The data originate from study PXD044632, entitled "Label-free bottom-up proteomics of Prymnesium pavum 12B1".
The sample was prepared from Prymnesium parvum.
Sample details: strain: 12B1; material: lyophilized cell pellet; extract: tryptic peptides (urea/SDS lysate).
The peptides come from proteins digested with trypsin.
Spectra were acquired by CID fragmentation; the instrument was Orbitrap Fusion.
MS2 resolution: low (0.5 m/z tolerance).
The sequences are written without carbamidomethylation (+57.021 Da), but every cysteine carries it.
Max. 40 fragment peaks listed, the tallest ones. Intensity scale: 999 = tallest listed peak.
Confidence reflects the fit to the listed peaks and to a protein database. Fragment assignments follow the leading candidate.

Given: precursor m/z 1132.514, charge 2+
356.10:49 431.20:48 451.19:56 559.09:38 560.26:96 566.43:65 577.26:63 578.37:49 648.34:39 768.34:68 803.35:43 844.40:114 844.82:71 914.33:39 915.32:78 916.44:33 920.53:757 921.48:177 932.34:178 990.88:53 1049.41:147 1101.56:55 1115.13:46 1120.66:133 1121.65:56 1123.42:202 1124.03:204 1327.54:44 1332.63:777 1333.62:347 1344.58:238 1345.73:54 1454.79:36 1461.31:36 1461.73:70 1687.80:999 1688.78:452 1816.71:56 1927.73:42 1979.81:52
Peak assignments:
y3 +IYR 451.19
y4 +D 566.43
y8 920.53
y9 +E 1049.41
y10 +A 1120.66
y12 +PD 1332.63
y13 +E 1461.73
y15 +PE 1687.80
y15²⁺ 844.40
y16 +E 1816.71
y17 +Y 1979.81
b5 577.26
b7 +PE 803.35
b8 +E 932.34
b12 1344.58
b4-NH3 431.20
b5-H2O 559.09
b5-NH3 560.26
b8-H2O 914.33
b8-NH3 915.32
b12-NH3 1327.54
precursor-H2O²⁺ 1123.42
b8-NH3 iso1 916.44
y8 iso1 921.48
y10 iso1 1121.65
y12 iso1 1333.62
b12 iso1 1345.73
y15 iso1 1688.78
Sequences that fit: {"QGVYEPEEPDAEPGSIDIYR": 0.99}
Modified residues: none | Molecular formula: C99H146N24O37 | Monoisotopic mass: 2263.0281 Da | Backbone bonds with an ion: 10 of 19 | Protein's organism: Prymnesium parvum | Measured neutral mass: 2263.013 Da